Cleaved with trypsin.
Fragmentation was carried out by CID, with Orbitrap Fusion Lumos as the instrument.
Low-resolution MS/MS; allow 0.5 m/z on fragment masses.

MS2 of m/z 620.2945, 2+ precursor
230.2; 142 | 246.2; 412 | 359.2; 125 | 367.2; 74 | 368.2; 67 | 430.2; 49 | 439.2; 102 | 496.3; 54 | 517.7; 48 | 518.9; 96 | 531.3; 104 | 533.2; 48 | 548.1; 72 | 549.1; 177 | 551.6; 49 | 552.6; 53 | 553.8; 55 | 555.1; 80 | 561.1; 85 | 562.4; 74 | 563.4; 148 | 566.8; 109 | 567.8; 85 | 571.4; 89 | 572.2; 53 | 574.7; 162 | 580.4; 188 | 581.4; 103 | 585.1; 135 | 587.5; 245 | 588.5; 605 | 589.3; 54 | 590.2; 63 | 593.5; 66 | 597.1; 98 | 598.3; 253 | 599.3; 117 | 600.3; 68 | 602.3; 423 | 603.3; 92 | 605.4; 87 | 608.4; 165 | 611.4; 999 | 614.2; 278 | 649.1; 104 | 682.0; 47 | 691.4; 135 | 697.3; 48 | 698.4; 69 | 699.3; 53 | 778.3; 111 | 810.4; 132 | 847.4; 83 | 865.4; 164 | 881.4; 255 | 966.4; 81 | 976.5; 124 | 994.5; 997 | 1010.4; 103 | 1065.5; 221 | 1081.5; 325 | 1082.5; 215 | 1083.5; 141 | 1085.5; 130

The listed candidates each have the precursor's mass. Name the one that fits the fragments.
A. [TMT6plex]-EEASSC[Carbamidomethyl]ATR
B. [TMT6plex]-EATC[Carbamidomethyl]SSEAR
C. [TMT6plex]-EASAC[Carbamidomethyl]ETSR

[TMT6plex]-EATC[Carbamidomethyl]SSEAR (B).

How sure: 99%
Fragment annotation:
ion	m/z
y2+	246.2
y7+	810.4
y8+	881.4
b1+	359.2
b2+	430.2
b4+	691.4
b5+	778.3
b6+	865.4
b7+	994.5
b8+	1065.5
b6-H2O+	847.4
b7-H2O+	976.5
b3+ or y5-H2O+	531.3
parent-H2O++	611.4